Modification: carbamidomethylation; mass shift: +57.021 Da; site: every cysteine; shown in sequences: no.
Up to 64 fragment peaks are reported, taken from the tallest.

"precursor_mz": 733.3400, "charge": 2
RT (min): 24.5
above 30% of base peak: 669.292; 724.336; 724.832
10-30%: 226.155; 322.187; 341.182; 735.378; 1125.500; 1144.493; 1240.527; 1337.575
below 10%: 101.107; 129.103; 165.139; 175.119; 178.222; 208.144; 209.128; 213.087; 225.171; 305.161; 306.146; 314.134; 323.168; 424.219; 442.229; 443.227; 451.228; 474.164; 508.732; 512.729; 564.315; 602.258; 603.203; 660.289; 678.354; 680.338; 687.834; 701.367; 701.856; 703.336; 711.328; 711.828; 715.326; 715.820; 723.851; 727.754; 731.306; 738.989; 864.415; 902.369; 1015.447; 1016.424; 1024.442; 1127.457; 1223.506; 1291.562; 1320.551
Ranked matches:
* KPDTCEGNLEFR | 0.99
Elemental formula: C61H96N18O22S
Mass error: -0.9 ppm
Explained intensity: 89%
Measured neutral mass: 1464.665 Da
Assignments: 724.832 is precursor-NH3++; 724.336 is precursor-H2O++; 669.292 is y_11++; 1337.575 is y_11; 322.187 is y_2; 1240.527 is y_10; 1125.500 is y_9; 226.155 is b_2; 1144.493 is b_10; 735.378 is y_6; 341.182 is b_3; 1024.442 is y_8; 660.289 is y_11-H2O++; 864.415 is y_7; 731.306 is b_6; 175.119 is y_1; 323.168 is b_3-H2O; 1223.506 is y_10-NH3; 451.228 is y_3; 442.229 is b_4; 564.315 is y_4; 602.258 is b_5; 101.107 is a_1; 1291.562 is b_11; 305.161 is y_2-NH3; 314.134 is int PDT; 213.087 is int PD; 209.128 is b_2-NH3; 678.354 is y_5; 1015.447 is b_9; 1127.457 is b_10-NH3; 208.144 is b_2-H2O; 902.369 is b_8; 603.203 is int PDTCE; 474.164 is int PDTC; 424.219 is b_4-H2O; 512.729 is y_8++; 1320.551 is y_11-NH3

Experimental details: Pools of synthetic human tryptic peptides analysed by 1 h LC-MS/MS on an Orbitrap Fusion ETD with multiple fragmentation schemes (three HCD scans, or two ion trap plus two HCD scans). Experimental condition: run type: standard. Ions fragmented via HCD. The peptides are synthetic standards.